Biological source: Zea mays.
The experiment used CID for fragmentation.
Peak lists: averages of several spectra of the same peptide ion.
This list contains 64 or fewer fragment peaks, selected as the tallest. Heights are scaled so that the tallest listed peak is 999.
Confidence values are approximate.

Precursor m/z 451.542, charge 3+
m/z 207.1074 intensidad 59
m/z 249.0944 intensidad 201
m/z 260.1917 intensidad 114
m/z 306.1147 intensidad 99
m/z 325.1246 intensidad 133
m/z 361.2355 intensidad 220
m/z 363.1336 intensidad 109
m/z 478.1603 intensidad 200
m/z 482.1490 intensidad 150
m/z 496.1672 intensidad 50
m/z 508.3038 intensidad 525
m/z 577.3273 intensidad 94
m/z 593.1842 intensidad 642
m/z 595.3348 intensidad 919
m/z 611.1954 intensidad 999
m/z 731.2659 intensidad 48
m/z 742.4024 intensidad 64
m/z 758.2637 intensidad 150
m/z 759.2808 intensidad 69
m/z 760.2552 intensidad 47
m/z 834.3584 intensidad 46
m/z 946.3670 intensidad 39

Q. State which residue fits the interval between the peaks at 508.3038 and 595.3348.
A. That is a gap of 87.0310, so it matches serine (S) (residue mass 87.0320).

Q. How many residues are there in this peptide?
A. Residues: 12.

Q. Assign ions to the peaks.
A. [(260.1917, "y(2) +LK"), (361.2355, "y(3) +T"), (508.3038, "y(4) +F"), (595.3348, "y(5) +S"), (742.4024, "y(6) +F"), (496.1672, "b(5)"), (611.1954, "b(6) +D"), (758.2637, "b(7) +F"), (577.3273, "y(5)-H2O"), (249.0944, "b(2)-H2O"), (306.1147, "b(3)-H2O"), (363.1336, "b(4)-H2O"), (478.1603, "b(5)-H2O"), (593.1842, "b(6)-H2O")]

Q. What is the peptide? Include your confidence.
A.
  EHGGDDFSFTLK (99%)

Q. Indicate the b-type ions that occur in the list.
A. b5, b6 and b7.

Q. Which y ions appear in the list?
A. y2, y3, y4, y5 and y6.

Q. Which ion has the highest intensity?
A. It is b(6) at m/z 611.1954: the first 6 residues (EHGGDD), charge 1+.

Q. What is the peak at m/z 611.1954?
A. The ion observed at m/z 611.1954 is b(6). It represents the first 6 residues (EHGGDD), charge 1+.